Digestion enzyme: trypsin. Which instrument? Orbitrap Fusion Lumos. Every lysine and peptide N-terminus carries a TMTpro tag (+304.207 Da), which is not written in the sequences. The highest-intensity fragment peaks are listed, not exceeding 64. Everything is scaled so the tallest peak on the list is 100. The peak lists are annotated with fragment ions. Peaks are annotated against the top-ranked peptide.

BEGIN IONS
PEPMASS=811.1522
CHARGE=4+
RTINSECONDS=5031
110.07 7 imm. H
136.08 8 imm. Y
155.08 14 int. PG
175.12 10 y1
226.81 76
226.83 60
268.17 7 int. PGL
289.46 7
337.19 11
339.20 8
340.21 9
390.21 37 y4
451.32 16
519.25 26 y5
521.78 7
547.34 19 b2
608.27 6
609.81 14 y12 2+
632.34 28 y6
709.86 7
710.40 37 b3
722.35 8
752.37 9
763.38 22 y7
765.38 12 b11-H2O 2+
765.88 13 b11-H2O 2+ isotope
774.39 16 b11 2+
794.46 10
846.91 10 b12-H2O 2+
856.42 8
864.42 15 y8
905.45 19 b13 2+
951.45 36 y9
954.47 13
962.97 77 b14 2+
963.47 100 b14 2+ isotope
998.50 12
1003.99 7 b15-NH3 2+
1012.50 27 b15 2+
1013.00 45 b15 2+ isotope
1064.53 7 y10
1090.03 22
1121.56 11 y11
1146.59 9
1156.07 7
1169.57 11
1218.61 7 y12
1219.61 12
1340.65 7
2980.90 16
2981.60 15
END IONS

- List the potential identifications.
  EIYPNGTETHTYVDVPGLSTMLEGASR 0.99

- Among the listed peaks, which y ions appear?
  y1, y4, y5, y6, y7, y8, y9, y10, y11 and y12.

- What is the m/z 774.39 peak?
  The annotation at m/z 774.39 is b11 2+, which stands for the first 11 residues (EIYPNGTETHT), charge 2+.